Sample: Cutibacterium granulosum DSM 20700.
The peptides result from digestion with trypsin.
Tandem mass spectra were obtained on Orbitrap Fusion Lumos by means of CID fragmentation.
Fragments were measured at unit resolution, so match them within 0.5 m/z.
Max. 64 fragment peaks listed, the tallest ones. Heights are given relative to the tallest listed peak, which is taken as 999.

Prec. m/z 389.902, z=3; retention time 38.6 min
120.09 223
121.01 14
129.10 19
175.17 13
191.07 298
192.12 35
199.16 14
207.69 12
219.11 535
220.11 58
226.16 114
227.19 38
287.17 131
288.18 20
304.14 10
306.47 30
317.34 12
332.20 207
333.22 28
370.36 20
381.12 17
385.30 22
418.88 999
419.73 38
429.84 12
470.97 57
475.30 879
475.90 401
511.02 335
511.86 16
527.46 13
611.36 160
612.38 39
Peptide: FAIPKPEPLR
Assignment confidence: firm, 99%
Elemental formula: C56H90N14O13
Backbone bonds with an ion: 6 of 9
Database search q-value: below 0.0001
Precursor neutral mass: 1166.684 Da
Order not shown by the fragments: P6-E7, P8-R10
Fragment assignments:
ion	m/z
Imm-F	120.09
a(2)	191.07
b(2)	219.11
y(5)^2	306.47
b(3)	332.20
y(6)^2	370.36
y(3)	385.30
y(7)^2	418.88
y(8)^2	475.30
y(9)^2	511.02
y(5)	611.36
y(5) iso1	612.38